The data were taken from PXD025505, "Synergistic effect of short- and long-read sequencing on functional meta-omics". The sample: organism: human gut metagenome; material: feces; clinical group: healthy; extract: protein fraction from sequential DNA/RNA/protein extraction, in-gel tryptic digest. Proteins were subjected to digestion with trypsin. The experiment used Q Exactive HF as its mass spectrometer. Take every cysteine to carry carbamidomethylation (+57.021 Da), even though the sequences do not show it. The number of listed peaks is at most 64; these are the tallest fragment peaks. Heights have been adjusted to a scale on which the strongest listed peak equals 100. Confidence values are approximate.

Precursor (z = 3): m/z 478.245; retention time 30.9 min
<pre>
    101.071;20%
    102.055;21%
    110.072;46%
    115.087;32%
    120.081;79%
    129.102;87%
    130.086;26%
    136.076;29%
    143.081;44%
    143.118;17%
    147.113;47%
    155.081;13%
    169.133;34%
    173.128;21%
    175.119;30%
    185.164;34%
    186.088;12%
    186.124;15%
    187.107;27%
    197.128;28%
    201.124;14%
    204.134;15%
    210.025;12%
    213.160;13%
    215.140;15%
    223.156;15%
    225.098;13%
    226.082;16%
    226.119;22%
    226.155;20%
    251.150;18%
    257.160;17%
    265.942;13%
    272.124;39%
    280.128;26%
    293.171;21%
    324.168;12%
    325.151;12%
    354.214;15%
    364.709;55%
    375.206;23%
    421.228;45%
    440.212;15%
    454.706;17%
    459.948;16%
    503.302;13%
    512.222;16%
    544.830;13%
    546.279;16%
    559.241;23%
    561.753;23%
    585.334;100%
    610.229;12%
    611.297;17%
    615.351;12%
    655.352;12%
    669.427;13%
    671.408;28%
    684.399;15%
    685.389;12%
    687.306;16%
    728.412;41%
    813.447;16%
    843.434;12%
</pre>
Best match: QNVFTDPQKPMK
Match probability: 0.99
Mods: none
Molecular formula: C63H101N17O19S
Calculated monoisotopic mass: 1431.7180 Da
Share of listed intensity explained: 32%
Order taken from the database: Q1-V3, F4-T5, P7-Q8, P10-M11
Assigned peaks: a1 at 101.071; F immonium at 120.081; y1-H2O at 129.102; y1-NH3 at 130.086; y1 at 147.113; b2-H2O at 225.098; b2-NH3 at 226.082; b3-H2O at 324.168; b3-NH3 at 325.151; int PQK at 354.214; y6 2+ at 364.709; y3 at 375.206; y4 at 503.302; y9 2+ at 546.279; b6-H2O at 687.306; y6 at 728.412; y7 at 843.434